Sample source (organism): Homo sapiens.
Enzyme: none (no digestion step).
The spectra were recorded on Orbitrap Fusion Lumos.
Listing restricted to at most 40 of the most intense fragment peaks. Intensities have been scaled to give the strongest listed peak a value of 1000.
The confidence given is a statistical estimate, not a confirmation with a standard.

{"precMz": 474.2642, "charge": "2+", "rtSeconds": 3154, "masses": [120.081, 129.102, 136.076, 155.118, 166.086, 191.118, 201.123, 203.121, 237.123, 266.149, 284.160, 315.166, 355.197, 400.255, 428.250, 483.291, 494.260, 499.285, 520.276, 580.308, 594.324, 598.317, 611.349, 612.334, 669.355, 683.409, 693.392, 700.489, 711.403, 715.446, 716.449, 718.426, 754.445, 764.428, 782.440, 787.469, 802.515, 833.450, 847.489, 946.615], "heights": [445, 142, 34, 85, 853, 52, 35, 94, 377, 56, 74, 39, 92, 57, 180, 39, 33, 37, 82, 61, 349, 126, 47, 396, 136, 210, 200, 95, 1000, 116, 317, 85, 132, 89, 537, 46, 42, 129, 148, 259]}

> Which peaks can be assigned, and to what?
166.086 [y1], 237.123 [y2], 520.276 [y5], 315.166 [b3], 428.250 [b4], 612.334 [b6], 711.403 [b7], 782.440 [b8], 594.324 [b6-H2O], 693.392 [b7-H2O], 764.428 [b8-H2O], 400.255 [a4], 683.409 [a7], 754.445 [a8], 266.149 [PSV-H2O internal], 284.160 [PSV internal], 355.197 [PSVA internal], 120.081 [F immonium]

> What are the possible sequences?
KADIPSVAF
Confidence: 0.99
Other possibilities: nothing close

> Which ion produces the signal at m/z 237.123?
That's y2 at m/z 237.123, in other words the last 2 residues (AF), charge 1+.